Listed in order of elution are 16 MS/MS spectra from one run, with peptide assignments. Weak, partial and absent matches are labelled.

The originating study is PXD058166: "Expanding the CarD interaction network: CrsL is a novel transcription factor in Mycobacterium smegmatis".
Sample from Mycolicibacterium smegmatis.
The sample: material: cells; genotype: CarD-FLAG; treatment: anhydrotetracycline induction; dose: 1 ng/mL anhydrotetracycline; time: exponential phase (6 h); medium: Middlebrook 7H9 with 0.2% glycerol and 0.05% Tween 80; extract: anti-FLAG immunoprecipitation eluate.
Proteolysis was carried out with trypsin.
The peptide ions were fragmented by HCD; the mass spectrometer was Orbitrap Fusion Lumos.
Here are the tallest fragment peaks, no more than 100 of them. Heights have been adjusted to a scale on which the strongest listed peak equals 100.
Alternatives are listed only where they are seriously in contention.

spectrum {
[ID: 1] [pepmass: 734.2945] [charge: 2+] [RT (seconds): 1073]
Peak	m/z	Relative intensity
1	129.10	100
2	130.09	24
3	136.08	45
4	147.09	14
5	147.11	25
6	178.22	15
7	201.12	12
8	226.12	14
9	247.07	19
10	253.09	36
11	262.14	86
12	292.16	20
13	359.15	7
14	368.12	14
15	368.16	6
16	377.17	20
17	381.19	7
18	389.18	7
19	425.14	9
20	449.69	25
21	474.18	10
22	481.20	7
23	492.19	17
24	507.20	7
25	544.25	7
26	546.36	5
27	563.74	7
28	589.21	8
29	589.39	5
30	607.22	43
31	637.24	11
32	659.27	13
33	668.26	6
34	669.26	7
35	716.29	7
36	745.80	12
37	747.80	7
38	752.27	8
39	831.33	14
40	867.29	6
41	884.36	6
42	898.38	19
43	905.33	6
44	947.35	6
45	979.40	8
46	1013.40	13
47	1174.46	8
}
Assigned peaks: no assignments
Suggested sequence: unassigned
Precursor neutral mass: 1466.574 Da

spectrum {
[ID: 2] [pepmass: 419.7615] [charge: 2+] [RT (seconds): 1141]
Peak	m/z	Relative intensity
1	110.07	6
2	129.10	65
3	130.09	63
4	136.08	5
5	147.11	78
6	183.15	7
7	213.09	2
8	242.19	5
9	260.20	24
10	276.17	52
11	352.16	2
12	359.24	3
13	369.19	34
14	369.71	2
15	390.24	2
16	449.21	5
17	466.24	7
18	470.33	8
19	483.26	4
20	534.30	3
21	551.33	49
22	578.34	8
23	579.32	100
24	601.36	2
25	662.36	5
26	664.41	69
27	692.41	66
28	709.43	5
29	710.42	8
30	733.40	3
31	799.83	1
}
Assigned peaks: 147.11 y1 +K | 260.20 y2 +L | 470.33 y4 +PI | 213.09 b2 +(-17.03)-QT | 369.19 b3 +R | 466.24 b4 +P | 579.32 b5 +I | 692.41 b6 +L | 129.10 y1-H2O | 130.09 y1-NH3 | 242.19 y2-H2O | 352.16 b3-NH3 | 449.21 b4-NH3 | 551.33 a5 | 664.41 a6
Suggested sequence: (-17.03)-QTRPILK, probable, 85%; alternatively anything else, outside chance, 15%
Mass error: +1.4 ppm
Intensity explained: 83%
Species: Homo sapiens
Precursor neutral mass: 837.508 Da
Residues whose order the peaks leave open: Q1-T2

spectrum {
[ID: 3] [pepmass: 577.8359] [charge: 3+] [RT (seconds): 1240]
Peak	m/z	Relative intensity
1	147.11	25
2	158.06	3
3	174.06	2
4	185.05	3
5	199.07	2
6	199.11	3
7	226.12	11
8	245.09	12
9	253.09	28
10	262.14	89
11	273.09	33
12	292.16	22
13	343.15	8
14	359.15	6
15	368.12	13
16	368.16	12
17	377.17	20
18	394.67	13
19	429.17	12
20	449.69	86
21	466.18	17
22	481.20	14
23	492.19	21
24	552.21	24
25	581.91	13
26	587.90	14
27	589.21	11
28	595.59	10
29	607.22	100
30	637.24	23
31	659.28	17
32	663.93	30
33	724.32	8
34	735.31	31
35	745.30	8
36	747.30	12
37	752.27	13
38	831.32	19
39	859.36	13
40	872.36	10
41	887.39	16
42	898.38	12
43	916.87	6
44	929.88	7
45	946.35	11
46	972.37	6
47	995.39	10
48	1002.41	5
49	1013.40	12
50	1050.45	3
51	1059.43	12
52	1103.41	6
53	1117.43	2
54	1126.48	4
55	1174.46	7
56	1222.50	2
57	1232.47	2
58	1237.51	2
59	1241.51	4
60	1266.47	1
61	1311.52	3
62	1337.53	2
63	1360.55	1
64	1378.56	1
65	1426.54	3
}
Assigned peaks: no assignments
Suggested sequence: unassigned
Precursor neutral mass: 1730.486 Da

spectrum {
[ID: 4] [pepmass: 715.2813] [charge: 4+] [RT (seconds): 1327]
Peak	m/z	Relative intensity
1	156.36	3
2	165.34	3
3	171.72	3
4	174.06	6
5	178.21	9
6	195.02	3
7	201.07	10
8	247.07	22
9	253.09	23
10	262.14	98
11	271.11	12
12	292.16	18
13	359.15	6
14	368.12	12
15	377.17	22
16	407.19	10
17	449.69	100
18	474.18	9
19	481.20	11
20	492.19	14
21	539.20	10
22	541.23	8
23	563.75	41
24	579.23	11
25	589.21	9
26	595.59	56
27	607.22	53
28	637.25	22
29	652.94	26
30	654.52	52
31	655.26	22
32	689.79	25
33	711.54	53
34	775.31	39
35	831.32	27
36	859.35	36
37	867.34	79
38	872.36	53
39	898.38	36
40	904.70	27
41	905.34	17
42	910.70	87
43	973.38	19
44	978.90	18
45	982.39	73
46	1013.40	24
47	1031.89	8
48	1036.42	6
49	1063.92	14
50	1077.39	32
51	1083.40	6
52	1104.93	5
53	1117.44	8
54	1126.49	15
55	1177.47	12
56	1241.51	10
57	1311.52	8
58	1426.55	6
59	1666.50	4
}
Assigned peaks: no assignments
Suggested sequence: not identified
Precursor neutral mass: 2857.096 Da

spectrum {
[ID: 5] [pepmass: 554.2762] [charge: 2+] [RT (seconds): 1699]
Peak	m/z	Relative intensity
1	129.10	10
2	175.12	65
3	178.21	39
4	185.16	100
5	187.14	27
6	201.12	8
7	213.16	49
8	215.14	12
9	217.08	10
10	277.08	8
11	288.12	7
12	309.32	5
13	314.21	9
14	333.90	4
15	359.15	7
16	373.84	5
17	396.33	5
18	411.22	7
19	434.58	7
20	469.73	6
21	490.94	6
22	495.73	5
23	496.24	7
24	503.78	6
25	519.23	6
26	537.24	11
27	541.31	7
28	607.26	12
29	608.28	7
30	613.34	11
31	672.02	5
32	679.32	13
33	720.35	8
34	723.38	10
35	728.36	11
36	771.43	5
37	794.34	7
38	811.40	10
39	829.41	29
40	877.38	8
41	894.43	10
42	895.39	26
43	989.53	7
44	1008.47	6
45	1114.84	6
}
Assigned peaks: no assignments
Suggested sequence: no confident match
Precursor neutral mass: 1106.538 Da

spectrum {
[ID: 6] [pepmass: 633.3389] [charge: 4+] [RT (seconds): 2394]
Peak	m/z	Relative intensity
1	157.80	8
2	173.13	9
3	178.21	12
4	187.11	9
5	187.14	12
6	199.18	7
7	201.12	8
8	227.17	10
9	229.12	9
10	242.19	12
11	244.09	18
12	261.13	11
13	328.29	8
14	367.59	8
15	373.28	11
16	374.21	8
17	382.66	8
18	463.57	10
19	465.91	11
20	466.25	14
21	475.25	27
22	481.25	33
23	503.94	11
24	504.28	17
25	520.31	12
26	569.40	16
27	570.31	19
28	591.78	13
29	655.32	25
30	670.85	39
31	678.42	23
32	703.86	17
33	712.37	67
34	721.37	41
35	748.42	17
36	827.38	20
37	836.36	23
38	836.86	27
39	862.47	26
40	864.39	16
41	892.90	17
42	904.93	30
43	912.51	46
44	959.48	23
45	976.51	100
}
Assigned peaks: no assignments
Suggested sequence: no confident match
Precursor neutral mass: 2529.326 Da

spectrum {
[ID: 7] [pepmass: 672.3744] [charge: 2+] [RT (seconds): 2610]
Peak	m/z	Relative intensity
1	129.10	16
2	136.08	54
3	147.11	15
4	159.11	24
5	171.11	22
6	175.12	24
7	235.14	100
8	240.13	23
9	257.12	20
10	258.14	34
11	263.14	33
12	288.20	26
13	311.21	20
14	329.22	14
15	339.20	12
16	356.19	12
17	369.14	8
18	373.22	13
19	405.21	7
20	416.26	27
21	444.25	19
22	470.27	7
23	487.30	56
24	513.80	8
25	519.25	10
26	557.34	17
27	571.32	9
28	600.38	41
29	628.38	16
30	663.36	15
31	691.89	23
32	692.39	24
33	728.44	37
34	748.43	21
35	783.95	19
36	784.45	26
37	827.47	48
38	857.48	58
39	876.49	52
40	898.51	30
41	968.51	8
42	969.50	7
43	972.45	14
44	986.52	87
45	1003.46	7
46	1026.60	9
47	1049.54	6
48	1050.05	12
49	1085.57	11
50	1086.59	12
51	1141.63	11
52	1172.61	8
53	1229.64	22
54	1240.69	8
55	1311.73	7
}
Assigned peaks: no assignments
Suggested sequence: no confident match
Precursor neutral mass: 1342.734 Da
Part of the spectrum fits: YVGQAIAAVDKAGAAALAPTR (3+, m/z 672.04): 175.12 y1 | 263.14 b2 | 373.22 y3 | 444.25 y4 | 519.25 b5 | 557.34 y5 | 628.38 y6 | 827.47 y9 | 898.51 y10 | 1026.60 y11 | 1141.63 y12 | 1311.73 y14

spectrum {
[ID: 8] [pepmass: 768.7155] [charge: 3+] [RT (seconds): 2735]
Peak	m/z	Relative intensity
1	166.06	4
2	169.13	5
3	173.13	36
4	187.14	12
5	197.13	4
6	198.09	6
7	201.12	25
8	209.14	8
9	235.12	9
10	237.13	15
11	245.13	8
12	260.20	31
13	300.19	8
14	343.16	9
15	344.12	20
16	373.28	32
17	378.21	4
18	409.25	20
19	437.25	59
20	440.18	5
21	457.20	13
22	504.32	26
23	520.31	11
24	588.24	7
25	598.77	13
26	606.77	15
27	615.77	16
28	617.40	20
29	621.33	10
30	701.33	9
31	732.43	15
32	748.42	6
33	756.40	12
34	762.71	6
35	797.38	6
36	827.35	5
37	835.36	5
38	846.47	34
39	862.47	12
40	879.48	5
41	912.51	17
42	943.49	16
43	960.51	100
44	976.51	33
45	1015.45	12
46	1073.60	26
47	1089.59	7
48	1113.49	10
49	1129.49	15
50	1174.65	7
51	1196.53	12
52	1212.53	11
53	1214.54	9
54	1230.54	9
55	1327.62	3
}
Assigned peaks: no assignments
Suggested sequence: none found
Precursor neutral mass: 2303.125 Da

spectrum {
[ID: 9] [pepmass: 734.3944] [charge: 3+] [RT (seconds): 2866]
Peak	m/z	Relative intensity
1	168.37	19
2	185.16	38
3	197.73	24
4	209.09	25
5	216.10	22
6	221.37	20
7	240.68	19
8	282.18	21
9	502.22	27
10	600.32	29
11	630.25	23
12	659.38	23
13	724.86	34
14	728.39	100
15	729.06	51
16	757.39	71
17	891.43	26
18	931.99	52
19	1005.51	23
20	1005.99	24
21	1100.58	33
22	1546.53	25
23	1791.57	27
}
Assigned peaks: 757.39 y6 | 1100.58 y9 +SQK | 600.32 y10^2+ +V | 931.99 y16^2+ | 209.09 b2-NH3 | 1005.51 b18-NH3^2+ | 728.39 precursor-H2O^3+
Suggested sequence: QPITSNTIFVSQKPAWLDR, uncertain, 60%; alternatively anything else, uncertain, 40%
Precursor neutral mass: 2200.161 Da

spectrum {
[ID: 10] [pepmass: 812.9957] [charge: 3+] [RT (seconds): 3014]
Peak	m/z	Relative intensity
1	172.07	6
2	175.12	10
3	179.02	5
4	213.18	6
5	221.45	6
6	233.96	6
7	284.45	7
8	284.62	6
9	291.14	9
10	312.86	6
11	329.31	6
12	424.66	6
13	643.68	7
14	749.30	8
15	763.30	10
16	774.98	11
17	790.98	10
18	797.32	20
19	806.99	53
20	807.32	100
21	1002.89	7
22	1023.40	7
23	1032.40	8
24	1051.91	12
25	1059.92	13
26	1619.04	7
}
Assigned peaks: no assignments
Suggested sequence: none found
Precursor neutral mass: 2435.965 Da

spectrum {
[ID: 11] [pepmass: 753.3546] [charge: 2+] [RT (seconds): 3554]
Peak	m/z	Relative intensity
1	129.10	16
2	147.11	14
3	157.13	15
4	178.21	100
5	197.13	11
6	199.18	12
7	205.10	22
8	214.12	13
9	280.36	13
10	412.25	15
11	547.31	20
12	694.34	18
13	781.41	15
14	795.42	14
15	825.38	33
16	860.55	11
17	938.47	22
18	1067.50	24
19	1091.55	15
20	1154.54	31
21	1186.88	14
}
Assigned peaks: 147.11 y1 +K | 547.31 y5 | 694.34 y6 +M(+15.99) | 825.38 y7 +M | 938.47 y8 +I | 1067.50 y9 +E | 1154.54 y10 +S | 205.10 b2 +FG | 129.10 y1-H2O
Suggested sequence: FGFSEIMM(+15.99)GTLEK, probable, 95%
Mass error: +0.3 ppm
Intensity explained: 45%
Species: Mycolicibacterium smegmatis
Precursor neutral mass: 1504.695 Da
Residues whose order the peaks leave open: F1-G2, G9-E12

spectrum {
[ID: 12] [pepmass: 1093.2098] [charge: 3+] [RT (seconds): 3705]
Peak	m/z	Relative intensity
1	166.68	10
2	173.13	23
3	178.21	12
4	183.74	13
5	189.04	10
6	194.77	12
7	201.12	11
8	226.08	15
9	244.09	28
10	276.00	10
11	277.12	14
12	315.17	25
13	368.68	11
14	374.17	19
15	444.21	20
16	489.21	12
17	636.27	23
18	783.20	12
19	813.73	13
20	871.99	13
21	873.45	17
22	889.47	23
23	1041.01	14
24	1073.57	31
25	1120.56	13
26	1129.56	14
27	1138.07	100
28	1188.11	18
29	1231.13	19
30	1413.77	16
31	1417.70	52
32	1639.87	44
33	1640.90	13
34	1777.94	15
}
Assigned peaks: no assignments
Suggested sequence: unidentified
Precursor neutral mass: 3276.608 Da

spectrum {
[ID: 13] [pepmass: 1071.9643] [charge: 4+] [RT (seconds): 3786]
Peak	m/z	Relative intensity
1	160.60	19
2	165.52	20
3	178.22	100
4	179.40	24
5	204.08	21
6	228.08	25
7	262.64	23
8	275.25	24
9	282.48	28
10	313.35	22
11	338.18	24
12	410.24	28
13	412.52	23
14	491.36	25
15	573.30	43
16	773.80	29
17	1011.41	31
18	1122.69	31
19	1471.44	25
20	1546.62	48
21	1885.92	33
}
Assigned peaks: no assignments
Suggested sequence: none found
Precursor neutral mass: 4283.828 Da

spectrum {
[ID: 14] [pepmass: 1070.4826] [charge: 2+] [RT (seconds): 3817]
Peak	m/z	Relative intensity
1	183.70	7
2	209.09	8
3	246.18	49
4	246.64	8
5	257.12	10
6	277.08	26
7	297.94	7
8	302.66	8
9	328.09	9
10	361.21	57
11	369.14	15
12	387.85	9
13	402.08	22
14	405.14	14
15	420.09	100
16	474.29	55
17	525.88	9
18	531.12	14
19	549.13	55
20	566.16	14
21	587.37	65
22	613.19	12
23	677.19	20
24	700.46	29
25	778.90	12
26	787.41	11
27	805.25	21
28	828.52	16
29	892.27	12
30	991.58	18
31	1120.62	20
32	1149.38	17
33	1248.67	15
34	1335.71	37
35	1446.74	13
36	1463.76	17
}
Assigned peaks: no assignments
Suggested sequence: none found
Precursor neutral mass: 2138.951 Da

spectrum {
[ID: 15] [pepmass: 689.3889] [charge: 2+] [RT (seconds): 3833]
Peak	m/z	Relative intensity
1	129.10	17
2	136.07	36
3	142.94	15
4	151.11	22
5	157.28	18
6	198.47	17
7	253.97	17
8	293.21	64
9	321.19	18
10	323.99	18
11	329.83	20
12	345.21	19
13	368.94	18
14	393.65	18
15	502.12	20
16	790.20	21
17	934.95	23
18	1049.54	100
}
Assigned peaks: no assignments
Suggested sequence: no peptide assigned
Precursor neutral mass: 1376.763 Da

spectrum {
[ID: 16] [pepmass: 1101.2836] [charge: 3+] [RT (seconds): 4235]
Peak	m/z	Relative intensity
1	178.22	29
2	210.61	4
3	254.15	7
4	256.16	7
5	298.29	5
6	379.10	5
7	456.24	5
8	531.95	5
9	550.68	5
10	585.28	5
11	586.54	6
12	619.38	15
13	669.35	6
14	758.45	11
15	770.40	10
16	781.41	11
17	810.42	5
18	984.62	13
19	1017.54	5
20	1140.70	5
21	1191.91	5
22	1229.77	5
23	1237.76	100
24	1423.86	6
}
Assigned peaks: 758.45 y7 | 984.62 y9 +LL | 1140.70 y11 +GV | 1237.76 y12 +P | 619.38 y12^2+ | 1423.86 y14 +SV | 256.16 b3 +ALA | 456.24 b5 +AE | 585.28 b6 +E | 781.41 b8 +PV | 810.42 b16-H2O^2+ | 254.15 internal VPG | 669.35 internal PSDKQL
Suggested sequence: ALAAEEPVPSDKQLTSAAVSVPGVLLTQIAAVR, probable, 90%
Mass error: -0.1 ppm
Intensity explained: 70%
Species: Mycolicibacterium smegmatis
Precursor neutral mass: 3300.829 Da
Residues whose order the peaks leave open: A1-A3, A4-E5, P7-V8, P9-V19, S20-V21, G23-V24, T27-R33